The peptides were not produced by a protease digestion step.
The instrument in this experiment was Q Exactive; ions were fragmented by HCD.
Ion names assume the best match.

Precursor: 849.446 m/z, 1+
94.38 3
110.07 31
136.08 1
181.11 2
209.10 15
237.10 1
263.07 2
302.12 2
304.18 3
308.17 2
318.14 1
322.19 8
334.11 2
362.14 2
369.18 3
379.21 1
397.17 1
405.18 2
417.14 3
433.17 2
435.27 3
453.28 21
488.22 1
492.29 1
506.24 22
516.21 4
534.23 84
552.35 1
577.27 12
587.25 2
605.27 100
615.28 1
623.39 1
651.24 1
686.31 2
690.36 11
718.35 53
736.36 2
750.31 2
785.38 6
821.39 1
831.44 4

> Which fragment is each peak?
imm. H 110.07
internal HA-CO 181.11
internal HA 209.10
internal AVH 308.17
internal HAI 322.19
a(4) 369.18
internal AVHA 379.21
b(4) 397.17
y(4)-H2O 435.27
y(4) 453.28
a(5) 506.24
b(5) 534.23
y(5) 552.35
a(6) 577.27
b(6)-H2O 587.25
b(6) 605.27
y(6) 623.39
a(7) 690.36
b(7) 718.35
p-H2O 831.44

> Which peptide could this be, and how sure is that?
1. [Gln->pyro-Glu]-QDAVHAIL (0.99)

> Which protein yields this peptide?
Uncharacterized protein C3orf38 (C3orf38, Q5JPI3), residues 44 to 51.

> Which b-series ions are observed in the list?
b4, b5, b6 and b7.